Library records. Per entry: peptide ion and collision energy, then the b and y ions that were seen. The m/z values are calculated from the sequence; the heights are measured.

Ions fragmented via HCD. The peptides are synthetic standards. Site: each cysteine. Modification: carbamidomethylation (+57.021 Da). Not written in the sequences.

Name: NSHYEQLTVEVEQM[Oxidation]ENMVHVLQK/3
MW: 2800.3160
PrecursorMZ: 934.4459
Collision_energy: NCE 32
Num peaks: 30
147.113 34 y1
275.171 37 y2
339.141 49 b3
388.255 70 y3
487.222 23 b8++
487.324 36 y4
502.204 31 b4
601.278 27 b10++
624.383 100 y5
631.247 30 b5
650.812 8 b11++
723.451 34 y6
751.361 13 y12++
759.306 55 b6
854.492 20 y7
872.390 94 b7
968.535 31 y8
973.437 52 b8
974.423 20 b16++
1072.506 21 b9
1097.577 36 y9
1201.548 67 b10
1244.613 26 y10
1300.617 27 b11
1300.628 27 y21++
1372.671 14 y11
1429.659 12 b12
1501.714 15 y12
1600.782 13 y13
1729.825 10 y14

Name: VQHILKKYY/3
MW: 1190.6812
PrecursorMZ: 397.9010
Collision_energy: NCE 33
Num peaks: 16
182.081 99 y1
228.134 27 b2
345.145 100 y2
357.713 6 y5++
365.193 88 b3
414.255 7 y6++
424.279 8 b7++
473.239 100 y3
478.277 30 b4
482.784 88 y7++
505.811 5 b8++
546.814 19 y8++
591.361 11 b5
601.334 74 y4
714.419 73 y5
827.503 46 y6

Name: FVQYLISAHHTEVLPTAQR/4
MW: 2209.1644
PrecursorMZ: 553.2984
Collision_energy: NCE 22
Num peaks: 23
247.144 10 b2
286.661 55 y5++
343.203 4 y6++
374.215 5 y3
375.203 4 b3
475.262 10 y4
476.242 7 b12+++
509.265 15 b13+++
538.266 2 b4
546.959 8 b14+++
572.315 67 y5
612.664 5 y16+++
612.993 5 b16+++
649.338 22 b11++
651.350 4 b5
655.350 14 y17+++
685.399 2 y6
713.859 23 b12++
723.876 6 y13++
763.394 100 b13++
780.418 2 y14++
819.936 39 b14++
836.960 2 y15++

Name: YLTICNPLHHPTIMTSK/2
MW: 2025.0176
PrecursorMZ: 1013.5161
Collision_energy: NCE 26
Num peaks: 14
234.145 26 y2
335.193 33 y3
378.202 39 b3
466.233 44 y4
777.417 100 y7
846.423 39 b14++
875.442 61 y15++
896.947 36 b15++
914.476 51 y8
940.463 37 b16++
1112.556 31 b9
1249.615 68 b10
1261.672 71 y11
1535.746 37 y13

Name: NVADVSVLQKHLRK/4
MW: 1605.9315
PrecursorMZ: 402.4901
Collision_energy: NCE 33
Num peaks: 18
147.113 100 y1
214.119 11 b2
303.214 7 y2
341.226 12 y8+++
341.230 12 y5++
370.237 6 y9+++
400.183 5 b4
405.259 8 y6++
416.298 45 y3
461.801 69 y7++
465.281 6 y12+++
511.335 18 y8++
554.851 63 y9++
604.385 17 y10++
661.899 18 y11++
681.452 24 y5
809.510 14 y6
922.594 12 y7

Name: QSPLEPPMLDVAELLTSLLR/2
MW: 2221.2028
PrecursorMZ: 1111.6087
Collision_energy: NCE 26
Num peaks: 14
175.119 6 y1
216.098 1 b2
426.235 2 b4
555.277 36 b5
589.367 2 y5
702.451 2 y6
834.474 100 y15++
898.995 2 y16++
1004.063 45 y18++
1047.579 3 y19++
1229.710 3 y11
1342.794 2 y12
1570.887 3 y14
1667.940 30 y15

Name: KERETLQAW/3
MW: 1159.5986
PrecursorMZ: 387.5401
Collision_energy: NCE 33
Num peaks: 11
205.097 100 y1
272.148 3 b4++
276.134 19 y2
322.672 13 b5++
379.214 63 b6++
443.243 35 b7++
478.762 11 b8++
543.289 4 b4
644.336 10 b5
757.420 25 b6
885.479 8 b7

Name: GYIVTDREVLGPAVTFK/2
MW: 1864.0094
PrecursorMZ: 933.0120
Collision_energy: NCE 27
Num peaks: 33
147.113 25 y1
221.092 10 b2
294.181 51 y2
334.176 28 b3
395.229 100 y3
433.245 6 b4
494.297 25 y4
602.322 5 b11++
608.856 56 y11++
650.848 14 b12++
662.387 39 y6
686.367 30 b13++
716.893 5 y13++
719.409 76 y7
735.901 13 b14++
766.428 20 y14++
786.425 28 b15++
805.420 10 b7
822.970 11 y15++
832.493 30 y8
859.959 5 b16++
904.501 4 y16++
931.561 11 y9
1033.531 43 b9
1060.604 4 y10
1146.615 96 b10
1203.637 49 b11
1216.705 17 y11
1331.732 5 y12
1432.779 6 y13
1470.795 51 b14
1571.843 18 b15
1718.911 5 b16

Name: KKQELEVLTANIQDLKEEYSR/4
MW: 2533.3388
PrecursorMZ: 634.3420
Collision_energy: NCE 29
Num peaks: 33
129.102 19 b2++
175.119 5 y1
257.197 2 b2
262.151 2 y2
314.195 2 b5++
378.716 9 b6++
425.214 5 y3
428.250 18 b7++
462.743 8 y7++
484.792 9 b8++
514.298 3 b4
520.256 3 y8++
522.930 3 y13+++
535.316 6 b9++
554.257 4 y4
560.625 2 y14+++
584.286 12 y9++
627.382 6 b5
640.828 11 y10++
683.299 16 y5
697.849 35 y11++
733.368 50 y12++
756.425 14 b6
783.892 100 y13++
811.394 10 y6
840.434 37 y14++
855.493 19 b7
889.968 10 y15++
924.479 5 y7
954.489 3 y16++
968.578 5 b8
1039.505 8 y8
1167.564 8 y9

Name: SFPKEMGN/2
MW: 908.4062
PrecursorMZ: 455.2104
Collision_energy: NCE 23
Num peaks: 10
133.061 7 y1
190.082 2 y2
235.108 18 b2
338.160 54 y6++
411.694 3 y7++
450.165 2 y4
578.260 4 y5
675.313 100 y6
720.339 1 b6
777.360 2 b7